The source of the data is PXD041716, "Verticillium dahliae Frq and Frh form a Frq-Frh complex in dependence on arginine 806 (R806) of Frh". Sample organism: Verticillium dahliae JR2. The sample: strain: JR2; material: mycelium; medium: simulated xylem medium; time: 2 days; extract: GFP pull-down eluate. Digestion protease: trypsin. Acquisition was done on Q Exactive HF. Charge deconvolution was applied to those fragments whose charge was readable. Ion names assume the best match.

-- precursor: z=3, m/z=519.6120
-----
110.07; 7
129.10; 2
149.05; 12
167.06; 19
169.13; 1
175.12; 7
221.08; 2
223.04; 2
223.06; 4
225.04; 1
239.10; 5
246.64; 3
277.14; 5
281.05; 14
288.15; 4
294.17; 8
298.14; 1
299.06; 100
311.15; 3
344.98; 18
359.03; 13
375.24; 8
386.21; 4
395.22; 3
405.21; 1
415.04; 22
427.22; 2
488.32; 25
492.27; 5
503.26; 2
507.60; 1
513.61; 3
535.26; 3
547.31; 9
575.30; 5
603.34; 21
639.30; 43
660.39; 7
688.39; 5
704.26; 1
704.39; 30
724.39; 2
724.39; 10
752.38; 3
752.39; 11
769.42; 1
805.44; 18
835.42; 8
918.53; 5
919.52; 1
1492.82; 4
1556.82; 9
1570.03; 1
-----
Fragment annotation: 110.07 -> immonium H, 175.12 -> y1, 246.64 -> b4^2, 277.14 -> b2-NH3, 294.17 -> b2, 311.15 -> b5-H2O^2, 375.24 -> y3, 427.22 -> b7^2, 488.32 -> y4, 492.27 -> b4, 513.61 -> prec-H2O^3, 535.26 -> b9^2, 575.30 -> b5-CH4SO, 603.34 -> y5, 639.30 -> b5, 688.39 -> b6-CH4SO, 704.39 -> y6, 724.39 -> a6, 752.39 -> b6, 805.44 -> y7, 835.42 -> b7-H2O, 918.53 -> y8, 1556.82 -> prec
First choice: HRPTM[Oxidation]LTTDLSLR, probability 99%
Modifications: oxidation on M5
Mass error: +0.1 ppm
Matched intensity: 48%
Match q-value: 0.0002
Taxon: Verticillium dahliae
Neutral mass: 1555.814 Da